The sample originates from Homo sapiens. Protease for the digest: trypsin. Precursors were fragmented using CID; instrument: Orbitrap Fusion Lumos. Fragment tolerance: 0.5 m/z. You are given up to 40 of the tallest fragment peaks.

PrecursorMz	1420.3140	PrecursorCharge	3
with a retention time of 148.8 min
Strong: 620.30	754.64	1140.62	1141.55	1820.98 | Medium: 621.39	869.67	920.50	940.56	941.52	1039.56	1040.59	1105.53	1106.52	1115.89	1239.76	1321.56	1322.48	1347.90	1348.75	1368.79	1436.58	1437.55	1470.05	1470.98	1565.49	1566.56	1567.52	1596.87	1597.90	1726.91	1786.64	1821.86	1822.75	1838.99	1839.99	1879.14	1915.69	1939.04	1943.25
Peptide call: [TMT6plex]-DC[Carbamidomethyl]DPTTGETDDEGYEDEYVLEDLEVTVADHIQK[TMT6plex]
Confidence: 99%
Monoisotopic mass: 4257.9313 Da
Backbone bonds with an ion: 15 of 32
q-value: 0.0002
Protein match: Coatomer subunit gamma-1 (COPG1, Q9Y678)
Protein's organism: Homo sapiens
Precursor neutral mass: 4257.920 Da
Residues whose order the peaks leave open: D1-D3, P4-E8, T9-D10, G13-D16, E17-V19, L20-E21, D22-L23, H30-K33
Fragment annotation: 754.64: y4 | 869.67: y5 | 940.56: y6 | 1039.56: y7 | 1140.62: y8 | 1239.76: y9 | 1368.79: y10 | 1596.87: y12 | 1838.99: y14 | 920.50: y14(2+) | 1115.89: y17(2+) | 1347.90: y21(2+) | 1470.05: y23(2+) | 620.30: b3 | 1105.53: b8 | 1321.56: b10 | 1436.58: b11 | 1565.49: b12 | 621.39: b3 13C | 941.52: y6 13C | 1040.59: y7 13C | 1322.48: b10 13C | 1566.56: b12 13C | 1839.99: y14 13C